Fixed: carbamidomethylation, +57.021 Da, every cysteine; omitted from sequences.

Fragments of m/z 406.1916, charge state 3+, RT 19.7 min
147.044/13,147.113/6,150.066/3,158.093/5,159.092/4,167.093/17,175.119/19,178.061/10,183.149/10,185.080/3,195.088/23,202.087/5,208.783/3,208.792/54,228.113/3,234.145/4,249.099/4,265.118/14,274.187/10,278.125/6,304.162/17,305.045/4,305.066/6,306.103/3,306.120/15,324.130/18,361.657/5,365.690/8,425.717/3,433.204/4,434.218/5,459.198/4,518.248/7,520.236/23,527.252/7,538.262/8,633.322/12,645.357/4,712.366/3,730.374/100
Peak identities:
m/z 158.093: y1-NH3
m/z 167.093: GH-CO internal
m/z 175.119: y1
m/z 195.088: GH internal
m/z 265.118: a2
m/z 304.162: y2
m/z 306.120: EGH-H2O internal
m/z 324.130: EGH internal
m/z 365.690: y6++
m/z 433.204: y3
m/z 434.218: y7++
m/z 518.248: y9-H2O++
m/z 520.236: y4
m/z 527.252: y9++
m/z 633.322: y5
m/z 712.366: y6-H2O
m/z 730.374: y6
Ranked matches:
- YEGHPLSEER	confident
Mods: none
Molecular formula: C52H77N15O19
Calculated mass: 1215.5520 Da
Precursor error: +0.8 ppm
Explained intensity: 63%
Bond coverage: 8 of 9
From protein: Secretogranin-1 (Chgb, P16014)
Protein positions: 302-311
Cleavage: one end was not made by the enzyme
Order not fixed by the main ion series: E2-G3

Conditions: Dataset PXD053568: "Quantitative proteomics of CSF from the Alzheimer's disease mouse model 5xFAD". The sample originates from Mus musculus. Proteins were subjected to digestion with trypsin. Fragmentation by HCD; spectra measured on Q Exactive HF.